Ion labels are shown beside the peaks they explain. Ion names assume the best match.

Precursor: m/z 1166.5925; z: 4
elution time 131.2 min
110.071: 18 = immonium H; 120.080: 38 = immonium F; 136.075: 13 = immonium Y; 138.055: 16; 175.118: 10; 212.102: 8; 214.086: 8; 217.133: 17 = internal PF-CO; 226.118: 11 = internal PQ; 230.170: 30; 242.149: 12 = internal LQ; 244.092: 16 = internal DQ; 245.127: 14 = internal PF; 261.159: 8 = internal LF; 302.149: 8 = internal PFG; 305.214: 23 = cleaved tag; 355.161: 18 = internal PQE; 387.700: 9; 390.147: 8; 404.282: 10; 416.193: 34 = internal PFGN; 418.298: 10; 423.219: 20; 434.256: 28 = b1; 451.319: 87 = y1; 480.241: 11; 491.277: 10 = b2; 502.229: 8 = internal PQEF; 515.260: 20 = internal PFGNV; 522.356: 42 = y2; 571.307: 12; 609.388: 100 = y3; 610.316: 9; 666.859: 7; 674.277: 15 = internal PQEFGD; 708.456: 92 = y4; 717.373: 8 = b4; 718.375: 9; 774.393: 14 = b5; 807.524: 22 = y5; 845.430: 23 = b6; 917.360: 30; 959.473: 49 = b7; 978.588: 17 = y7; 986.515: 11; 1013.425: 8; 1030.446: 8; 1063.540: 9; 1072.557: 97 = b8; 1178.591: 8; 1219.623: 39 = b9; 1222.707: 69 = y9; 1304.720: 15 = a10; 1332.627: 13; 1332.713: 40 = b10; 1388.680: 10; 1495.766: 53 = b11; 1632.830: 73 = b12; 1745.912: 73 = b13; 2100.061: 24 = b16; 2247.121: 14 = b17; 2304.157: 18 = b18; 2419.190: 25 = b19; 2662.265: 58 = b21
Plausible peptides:
#1 (+304.21)-EGPEGANLFIYHLPQEFGDQDLLQMFM(+15.99)PFGNVVSAK(+304.21), 50%
#2 (+304.21)-EGPEGANLFIYHLPQEFGDQDLLQM(+15.99)FMPFGNVVSAK(+304.21), 45%
Taxon: Mus musculus
Neutral mass: 4662.341 Da

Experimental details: The sample originates from Mus musculus. Sample conditions: material: chondrocytes; extract: total protein (unenriched); fraction: 11. Digestion of the proteins employed trypsin. Acquired on Orbitrap Fusion Lumos.